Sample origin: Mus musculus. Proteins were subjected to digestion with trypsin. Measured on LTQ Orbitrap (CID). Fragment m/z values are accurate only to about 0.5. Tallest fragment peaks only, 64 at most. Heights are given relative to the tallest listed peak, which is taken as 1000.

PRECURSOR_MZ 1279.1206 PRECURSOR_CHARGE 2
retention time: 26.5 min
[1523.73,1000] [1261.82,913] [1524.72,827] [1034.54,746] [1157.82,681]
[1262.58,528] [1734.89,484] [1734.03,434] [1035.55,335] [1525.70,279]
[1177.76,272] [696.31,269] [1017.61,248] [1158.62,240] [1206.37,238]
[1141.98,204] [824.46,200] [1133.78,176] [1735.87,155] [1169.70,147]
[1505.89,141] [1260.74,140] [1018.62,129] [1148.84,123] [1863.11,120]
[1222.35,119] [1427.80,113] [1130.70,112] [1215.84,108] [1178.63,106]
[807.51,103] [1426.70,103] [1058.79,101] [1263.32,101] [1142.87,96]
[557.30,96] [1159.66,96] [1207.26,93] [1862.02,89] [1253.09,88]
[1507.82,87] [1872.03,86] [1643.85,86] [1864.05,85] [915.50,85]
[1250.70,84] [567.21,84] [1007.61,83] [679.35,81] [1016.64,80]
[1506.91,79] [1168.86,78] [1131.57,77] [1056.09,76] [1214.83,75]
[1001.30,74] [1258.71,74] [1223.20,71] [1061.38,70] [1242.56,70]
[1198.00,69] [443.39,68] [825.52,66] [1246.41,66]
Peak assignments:
443.39,y5
557.30,y7
567.21,b5
679.35,b6-NH3
696.31,b6
807.51,b7-NH3
824.46,b7
825.52,b7 M+1
915.50,y10
1001.30,b18++
1016.64,b9-H2O
1017.61,b9-NH3
1018.62,b9-NH3 M+1
1034.54,b9
1035.55,b9 M+1
1130.70,y12
1148.84,y23-H2O++
1157.82,y23++
1177.76,b23++
1206.37,b24++
1222.35,y24++
1258.71,y13
1426.70,y15
1427.80,b13
1523.73,y16
1524.72,y16 M+1
1734.03,y18
1734.89,y18 M+1
1862.02,y19
1863.11,y19 M+1
1872.03,b17
Suggested sequence: NEGHEEKPLPPAQSQTQEGGPAAGK
Posterior probability: 0.99
Modified residues: none; Chemical formula: C107H169N33O40; Calculated monoisotopic mass: 2556.2205 Da; Share of listed intensity explained: 61%; Cleavages seen: 15 of 24; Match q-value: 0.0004; From protein: Microtubule-associated protein 6 (Map6, Q7TSJ2); Location: 248-272; Residues whose order the peaks leave open: G3-E5, P8-L9, P11-A12, S14-Q15, T16-Q17, P21-A23